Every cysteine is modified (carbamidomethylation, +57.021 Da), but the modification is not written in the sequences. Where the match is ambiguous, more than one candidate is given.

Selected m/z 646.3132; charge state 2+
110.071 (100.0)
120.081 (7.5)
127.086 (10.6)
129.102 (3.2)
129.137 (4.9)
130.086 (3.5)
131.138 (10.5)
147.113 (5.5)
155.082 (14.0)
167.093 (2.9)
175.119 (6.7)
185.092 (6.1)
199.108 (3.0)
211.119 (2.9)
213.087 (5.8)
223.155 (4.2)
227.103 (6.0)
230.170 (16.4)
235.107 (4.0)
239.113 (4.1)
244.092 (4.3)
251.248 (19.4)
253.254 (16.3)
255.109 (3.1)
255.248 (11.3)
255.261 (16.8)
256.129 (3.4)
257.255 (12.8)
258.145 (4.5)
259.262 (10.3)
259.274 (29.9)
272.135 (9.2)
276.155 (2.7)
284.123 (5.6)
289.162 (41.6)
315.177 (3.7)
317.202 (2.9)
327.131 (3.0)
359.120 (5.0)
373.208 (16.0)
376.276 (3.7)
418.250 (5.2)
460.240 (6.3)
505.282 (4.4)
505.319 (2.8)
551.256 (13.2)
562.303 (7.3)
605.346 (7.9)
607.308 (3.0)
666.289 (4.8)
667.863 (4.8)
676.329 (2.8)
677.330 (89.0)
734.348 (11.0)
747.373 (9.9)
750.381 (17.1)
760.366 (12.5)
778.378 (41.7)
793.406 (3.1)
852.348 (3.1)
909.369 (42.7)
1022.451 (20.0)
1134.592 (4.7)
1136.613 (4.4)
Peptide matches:
#1 [Delta:H(2)C(2)]-AGENTSVFSPEK - 40%
#2 something else - 60%
Fragment matches: 373.208 y(3); 155.082 b(2); 127.086 a(2); 120.081 imm(F); 460.240 y(4); 284.123 b(3); 147.113 y(1); 258.145 y(2)-H2O; 130.086 y(1)-NH3; 256.129 a(3); 129.102 y(1)-H2O; 793.406 y(7); 607.308 y(5); 276.155 y(2)

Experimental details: Sample: Mytilus galloprovincialis. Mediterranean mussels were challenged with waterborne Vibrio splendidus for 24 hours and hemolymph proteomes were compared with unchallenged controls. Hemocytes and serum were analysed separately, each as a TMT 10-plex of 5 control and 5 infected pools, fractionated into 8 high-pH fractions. The sample: run type: fraction series; material: hemocytes; tmt mix: 5 control and 5 Vibrio splendidus infected pools; fraction: high pH fraction 1. Protein digestion was performed with trypsin. Instrument | LTQ Orbitrap Elite.